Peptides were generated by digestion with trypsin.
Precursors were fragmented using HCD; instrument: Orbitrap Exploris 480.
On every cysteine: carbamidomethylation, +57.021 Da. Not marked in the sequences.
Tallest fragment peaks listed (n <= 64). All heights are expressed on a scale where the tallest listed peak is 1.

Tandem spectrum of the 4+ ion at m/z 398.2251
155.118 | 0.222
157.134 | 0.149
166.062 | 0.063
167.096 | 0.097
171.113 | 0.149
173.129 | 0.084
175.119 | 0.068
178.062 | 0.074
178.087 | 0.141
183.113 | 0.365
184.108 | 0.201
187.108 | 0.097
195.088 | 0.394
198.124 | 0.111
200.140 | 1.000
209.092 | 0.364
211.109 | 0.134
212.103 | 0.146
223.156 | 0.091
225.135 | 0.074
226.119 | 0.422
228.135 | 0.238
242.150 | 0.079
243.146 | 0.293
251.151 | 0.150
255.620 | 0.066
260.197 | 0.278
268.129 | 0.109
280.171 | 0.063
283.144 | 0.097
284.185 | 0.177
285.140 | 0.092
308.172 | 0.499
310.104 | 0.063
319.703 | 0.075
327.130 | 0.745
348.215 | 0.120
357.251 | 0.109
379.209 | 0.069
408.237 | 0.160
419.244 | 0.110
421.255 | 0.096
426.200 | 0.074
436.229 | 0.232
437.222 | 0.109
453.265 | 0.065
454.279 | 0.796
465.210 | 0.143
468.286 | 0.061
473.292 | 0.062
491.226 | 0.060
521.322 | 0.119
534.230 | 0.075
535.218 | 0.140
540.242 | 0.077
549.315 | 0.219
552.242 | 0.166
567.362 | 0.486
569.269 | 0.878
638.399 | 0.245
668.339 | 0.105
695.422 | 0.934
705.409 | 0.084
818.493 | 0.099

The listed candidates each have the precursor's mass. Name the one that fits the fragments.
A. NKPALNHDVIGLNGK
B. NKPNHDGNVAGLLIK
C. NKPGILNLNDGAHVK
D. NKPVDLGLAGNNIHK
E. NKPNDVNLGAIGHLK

E
Matches among the b and y ions: 2 for A, 3 for B, 2 for C, 2 for D and 12 for E.

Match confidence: 99%
Marked peaks:
ion	m/z
y2	260.197
y4	454.279
y5	567.362
y5^2	284.185
y6	638.399
y6^2	319.703
y7	695.422
y7^2	348.215
b2	243.146
b5	569.269
b5^2	285.140
b6	668.339
y9-NH3^2	453.265
b2-H2O	225.135
b2-NH3	226.119
b4-H2O	436.229
b5-NH3	552.242
LG internal	171.113
PN-CO internal	184.108
GH internal	195.088
NL-CO internal	200.140
PN internal	212.103
HL-CO internal	223.156
NL internal	228.135
LGA internal	242.150
HL internal	251.151
IGH internal	308.172
PND internal	327.130
AIGH internal	379.209
IGHL internal	421.255
PNDV internal	426.200
PNDVN internal	540.242